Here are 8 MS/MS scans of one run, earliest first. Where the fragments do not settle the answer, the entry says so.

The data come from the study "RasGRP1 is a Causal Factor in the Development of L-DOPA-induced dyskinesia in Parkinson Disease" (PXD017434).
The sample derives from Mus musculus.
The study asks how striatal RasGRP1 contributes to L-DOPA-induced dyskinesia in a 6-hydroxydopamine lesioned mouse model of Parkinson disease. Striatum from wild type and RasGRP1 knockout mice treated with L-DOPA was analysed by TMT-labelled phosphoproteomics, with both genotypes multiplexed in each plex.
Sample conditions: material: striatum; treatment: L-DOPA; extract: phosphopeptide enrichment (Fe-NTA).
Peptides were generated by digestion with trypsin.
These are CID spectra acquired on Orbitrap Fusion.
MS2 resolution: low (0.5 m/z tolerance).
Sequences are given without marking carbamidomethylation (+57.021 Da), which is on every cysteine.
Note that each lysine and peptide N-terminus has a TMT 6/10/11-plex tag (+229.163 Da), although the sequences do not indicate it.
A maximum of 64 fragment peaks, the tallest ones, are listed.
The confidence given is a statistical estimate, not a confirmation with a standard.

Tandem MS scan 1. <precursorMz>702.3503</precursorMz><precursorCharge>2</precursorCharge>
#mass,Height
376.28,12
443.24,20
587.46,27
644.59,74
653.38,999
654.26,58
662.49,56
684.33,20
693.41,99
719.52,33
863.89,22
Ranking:
1. S(ph)GSGSGGASAK: 0.45
2. SGS(ph)GSGGASAK: 0.40
Too few site-determining ions to place the modification firmly.
Taxon: Mus musculus
Precursor neutral mass: 1402.686 Da
Interpreted peaks (first sequence):
376.28  y1
662.49  y5
719.52  y6
443.24  b3-H3PO4
653.38  p-H3PO4(2+)
693.41  p-H2O(2+)

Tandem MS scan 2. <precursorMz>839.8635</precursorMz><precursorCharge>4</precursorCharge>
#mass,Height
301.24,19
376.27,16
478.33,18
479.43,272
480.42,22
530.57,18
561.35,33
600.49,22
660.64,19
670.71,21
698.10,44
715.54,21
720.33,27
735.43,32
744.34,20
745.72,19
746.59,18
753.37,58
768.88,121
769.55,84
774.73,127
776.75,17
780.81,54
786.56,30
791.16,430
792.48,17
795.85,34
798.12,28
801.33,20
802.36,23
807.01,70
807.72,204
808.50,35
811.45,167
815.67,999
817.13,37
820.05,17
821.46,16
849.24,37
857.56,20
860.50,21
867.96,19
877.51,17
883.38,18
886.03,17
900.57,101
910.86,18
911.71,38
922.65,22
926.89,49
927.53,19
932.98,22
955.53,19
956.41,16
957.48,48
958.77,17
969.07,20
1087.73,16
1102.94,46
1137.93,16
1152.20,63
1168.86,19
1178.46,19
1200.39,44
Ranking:
1. DTDS(ph)TGS(ph)PDRDGMQPSPHEPPYHSK: 0.55
2. DTDST(ph)GS(ph)PDRDGMQPSPHEPPYHSK: 0.20
3. DT(ph)DSTGS(ph)PDRDGMQPSPHEPPYHSK: 0.05
4. DTDS(ph)T(ph)GSPDRDGMQPSPHEPPYHSK: 0.05
Too few site-determining ions to place the modification firmly.
Taxon: Mus musculus
Precursor neutral mass: 3355.425 Da
Interpreted peaks (first sequence):
600.49  y3
860.50  y5
957.48  y6
479.43  y6(2+)
817.13  y12(2+)
561.35  b3
807.72  y12-H2O(2+)
811.45  b5-H2O
768.88  b11(2+) or y18(3+)
815.67  p-H3PO4(4+)

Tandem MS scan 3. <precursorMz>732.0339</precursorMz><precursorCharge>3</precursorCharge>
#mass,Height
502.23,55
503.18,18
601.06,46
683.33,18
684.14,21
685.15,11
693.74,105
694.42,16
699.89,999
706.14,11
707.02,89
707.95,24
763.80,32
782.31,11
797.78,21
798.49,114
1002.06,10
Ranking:
1. YVLSSQHRPDIS(ph)PTER: 0.90
Monoisotopic mass: 2193.0782 Da
Precursor mass error: +0.7 ppm
Share of listed intensity explained: 18%
Bond coverage: 4 of 15
Taxon: Mus musculus
Precursor neutral mass: 2193.080 Da
Order taken from the database: Y1-R8, P9-D10, P13-R16
Interpreted peaks:
502.23  y4
601.06  b8(2+)
707.02  b10(2+)
763.80  b11(2+)
684.14  y6-H3PO4
797.78  b12-H3PO4(2+)
503.18  y4+i
685.15  y6-H3PO4+i

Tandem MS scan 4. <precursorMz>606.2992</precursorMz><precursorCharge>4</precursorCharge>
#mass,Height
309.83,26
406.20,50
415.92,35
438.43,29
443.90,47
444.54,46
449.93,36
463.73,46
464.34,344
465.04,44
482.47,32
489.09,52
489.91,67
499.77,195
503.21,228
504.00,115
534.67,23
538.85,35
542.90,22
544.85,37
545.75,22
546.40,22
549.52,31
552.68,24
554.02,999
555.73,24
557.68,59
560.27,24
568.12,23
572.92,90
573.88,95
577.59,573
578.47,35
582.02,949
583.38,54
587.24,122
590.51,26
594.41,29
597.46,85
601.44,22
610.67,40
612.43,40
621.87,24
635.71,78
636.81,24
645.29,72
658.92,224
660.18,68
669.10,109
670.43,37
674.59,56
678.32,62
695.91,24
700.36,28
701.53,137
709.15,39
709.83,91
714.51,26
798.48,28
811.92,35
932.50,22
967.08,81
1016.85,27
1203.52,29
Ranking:
1. DLDGS(ph)YDQLTGHPPGPSK: 0.50
2. DLDGSY(ph)DQLTGHPPGPSK: 0.45
Too few site-determining ions to place the modification firmly.
Taxon: Mus musculus
Precursor neutral mass: 2421.168 Da
Interpreted peaks (first sequence):
560.27  y3
714.51  y5
503.21  y8(2+)
554.02  y9(2+)
674.59  y11(2+)
1203.52  b8
658.92  b9(2+)
582.02  p-H3PO4(4+)

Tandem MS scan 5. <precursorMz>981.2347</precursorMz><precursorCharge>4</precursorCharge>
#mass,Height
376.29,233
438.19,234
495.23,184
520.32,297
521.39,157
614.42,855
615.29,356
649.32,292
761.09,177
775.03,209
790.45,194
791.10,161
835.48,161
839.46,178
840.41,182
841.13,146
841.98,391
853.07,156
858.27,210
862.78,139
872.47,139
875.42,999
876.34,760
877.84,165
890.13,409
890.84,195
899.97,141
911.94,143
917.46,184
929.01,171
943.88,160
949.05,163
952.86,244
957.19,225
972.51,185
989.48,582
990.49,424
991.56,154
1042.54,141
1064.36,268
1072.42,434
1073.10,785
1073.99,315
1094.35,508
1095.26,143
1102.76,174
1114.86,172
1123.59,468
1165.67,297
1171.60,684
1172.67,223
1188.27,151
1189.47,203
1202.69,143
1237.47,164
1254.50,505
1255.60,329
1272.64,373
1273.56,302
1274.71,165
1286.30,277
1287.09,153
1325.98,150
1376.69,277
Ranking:
1. AELAPETTETPVET(ph)PETVQATDLSLNPEEGSK: 0.40
2. AELAPETTET(ph)PVETPETVQATDLSLNPEEGSK: 0.30
3. AELAPETTETPVETPETVQAT(ph)DLSLNPEEGSK: 0.10
Too few site-determining ions to place the modification firmly.
Precursor neutral mass: 3920.910 Da
Interpreted peaks (first sequence):
376.29  y1
520.32  y3
649.32  y4
875.42  y6
438.19  y6(2+)
989.48  y7
495.23  y7(2+)
1189.47  y9
1072.42  y18(2+)
1325.98  y22(2+)
614.42  b4
840.41  b6
1042.54  b8
1171.60  b9
1272.64  b10
1202.69  b20(2+)
972.51  y7-NH3
615.29  b4+i
990.49  y7+i
1172.67  b9+i
1273.56  b10+i

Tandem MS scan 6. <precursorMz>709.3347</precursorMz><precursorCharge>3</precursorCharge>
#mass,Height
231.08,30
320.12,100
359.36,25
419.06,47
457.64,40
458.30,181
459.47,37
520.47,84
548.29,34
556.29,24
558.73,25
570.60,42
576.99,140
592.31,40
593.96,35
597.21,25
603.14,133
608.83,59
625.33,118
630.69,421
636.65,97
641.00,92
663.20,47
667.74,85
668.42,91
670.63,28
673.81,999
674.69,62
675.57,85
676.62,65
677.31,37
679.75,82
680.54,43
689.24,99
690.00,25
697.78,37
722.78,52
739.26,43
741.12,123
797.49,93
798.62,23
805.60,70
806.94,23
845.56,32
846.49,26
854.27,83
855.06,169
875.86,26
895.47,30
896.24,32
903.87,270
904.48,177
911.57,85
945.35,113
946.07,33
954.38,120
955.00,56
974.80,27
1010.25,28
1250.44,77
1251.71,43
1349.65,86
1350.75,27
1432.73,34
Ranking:
1. EVPLENQLQS(ph)MEVTEA: 0.90
Monoisotopic mass: 2124.9853 Da
Precursor mass error: -1.4 ppm
Share of listed intensity explained: 34%
Bond coverage: 12 of 15
Taxon: Mus musculus
Precursor neutral mass: 2124.982 Da
Order taken from the database: P3-L4, S10-M11, E15-A16
Interpreted peaks:
320.12  y3
548.29  y5
359.36  b1
458.30  b2
668.42  b4
797.49  b5
911.57  b6
520.47  b7(2+)
576.99  b8(2+)
641.00  b9(2+)
854.27  b12(2+)
903.87  b13(2+)
954.38  b14(2+)
1349.65  b10-H3PO4
675.57  b10-H3PO4(2+)
741.12  b11-H3PO4(2+)
805.60  b12-H3PO4(2+)
845.56  b12-H2O(2+)
459.47  b2+i
798.62  b5+i
1350.75  b10-H3PO4+i

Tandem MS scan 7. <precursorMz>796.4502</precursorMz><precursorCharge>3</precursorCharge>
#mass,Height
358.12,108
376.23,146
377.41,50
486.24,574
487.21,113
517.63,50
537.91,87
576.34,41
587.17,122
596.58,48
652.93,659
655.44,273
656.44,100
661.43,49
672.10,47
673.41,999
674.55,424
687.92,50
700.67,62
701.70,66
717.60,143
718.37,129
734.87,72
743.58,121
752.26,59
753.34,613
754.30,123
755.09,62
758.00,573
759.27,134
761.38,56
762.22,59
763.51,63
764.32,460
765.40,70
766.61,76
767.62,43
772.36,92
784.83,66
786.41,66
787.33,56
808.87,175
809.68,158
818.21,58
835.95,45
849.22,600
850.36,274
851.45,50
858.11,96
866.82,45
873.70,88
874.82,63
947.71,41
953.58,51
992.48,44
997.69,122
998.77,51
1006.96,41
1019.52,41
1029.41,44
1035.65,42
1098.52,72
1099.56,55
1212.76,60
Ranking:
1. QQPPLGPSSSLLS(ph)LPSLK: 0.55
2. QQPPLGPSSS(ph)LLSLPSLK: 0.20
3. QQPPLGPSS(ph)SLLSLPSLK: 0.10
4. QQPPLGPS(ph)SSLLSLPSLK: 0.05
Too few site-determining ions to place the modification firmly.
Taxon: Mus musculus
Precursor neutral mass: 2386.329 Da
Interpreted peaks (first sequence):
376.23  y1
576.34  y3
673.41  y4
786.41  y5
953.58  y6
358.12  b1
486.24  b2
661.43  b11(2+)
858.11  b14(2+)
655.44  y4-H2O
672.10  y11-H3PO4(2+)
808.87  b14-H3PO4(2+)
849.22  b14-H2O(2+)
997.69  b17-H2O(2+)
377.41  y1+i
487.21  b2+i
656.44  y4-H2O+i
674.55  y4+i

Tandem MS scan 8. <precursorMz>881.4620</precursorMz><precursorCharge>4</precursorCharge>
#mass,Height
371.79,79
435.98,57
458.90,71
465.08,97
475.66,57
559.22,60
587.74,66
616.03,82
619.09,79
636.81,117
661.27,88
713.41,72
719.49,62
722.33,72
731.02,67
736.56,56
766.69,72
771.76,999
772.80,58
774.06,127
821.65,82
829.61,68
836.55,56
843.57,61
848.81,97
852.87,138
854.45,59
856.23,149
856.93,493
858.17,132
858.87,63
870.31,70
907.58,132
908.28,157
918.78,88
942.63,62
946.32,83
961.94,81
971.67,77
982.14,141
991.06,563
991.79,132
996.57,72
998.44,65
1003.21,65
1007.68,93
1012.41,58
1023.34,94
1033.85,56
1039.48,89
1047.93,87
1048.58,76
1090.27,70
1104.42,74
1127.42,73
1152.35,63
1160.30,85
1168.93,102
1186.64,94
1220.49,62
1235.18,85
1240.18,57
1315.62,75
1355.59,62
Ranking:
1. IGELEVGQMENIS(ph)PGQIIDEPIRPVNIPR: 0.90
Monoisotopic mass: 3521.8156 Da
Precursor mass error: +0.9 ppm
Share of listed intensity explained: 44%
Bond coverage: 6 of 28
Taxon: Mus musculus
Precursor neutral mass: 3521.819 Da
Order taken from the database: I1-M9, P14-Q16, I17-R29
Interpreted peaks:
766.69  y13(2+)
907.58  y16(2+)
991.06  y17(2+)
661.27  y17(3+)
1047.93  y18(2+)
1168.93  y20(2+)
1186.64  b9
1315.62  b10
996.57  b16(2+)
821.65  y14-H2O(2+)
982.14  y17-H2O(2+)
1160.30  y20-H2O(2+)
771.76  b12(2+) or b5
856.93  p-H3PO4(4+)